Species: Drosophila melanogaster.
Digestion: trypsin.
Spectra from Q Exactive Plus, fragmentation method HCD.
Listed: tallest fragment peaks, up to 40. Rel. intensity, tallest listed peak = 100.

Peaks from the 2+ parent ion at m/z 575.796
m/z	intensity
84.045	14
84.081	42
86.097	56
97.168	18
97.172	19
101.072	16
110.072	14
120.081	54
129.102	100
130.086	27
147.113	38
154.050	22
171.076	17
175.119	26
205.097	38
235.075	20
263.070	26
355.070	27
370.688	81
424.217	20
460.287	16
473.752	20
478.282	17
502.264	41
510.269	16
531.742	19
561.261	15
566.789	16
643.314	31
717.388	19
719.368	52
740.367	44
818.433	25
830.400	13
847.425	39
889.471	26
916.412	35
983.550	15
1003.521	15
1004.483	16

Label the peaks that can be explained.
84.045: immonium Q-NH3
84.081: immonium K-NH3
101.072: immonium Q
120.081: immonium F
129.102: y1-H2O
130.086: y1-NH3
147.113: y1
205.097: b2
424.217: y7²⁺
473.752: y8²⁺
502.264: y9²⁺
566.789: prec-H2O²⁺
719.368: y6
830.400: y7-NH3
847.425: y7
1003.521: y9
1004.483: b9

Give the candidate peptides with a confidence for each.
FGVQSDRVDK, near certain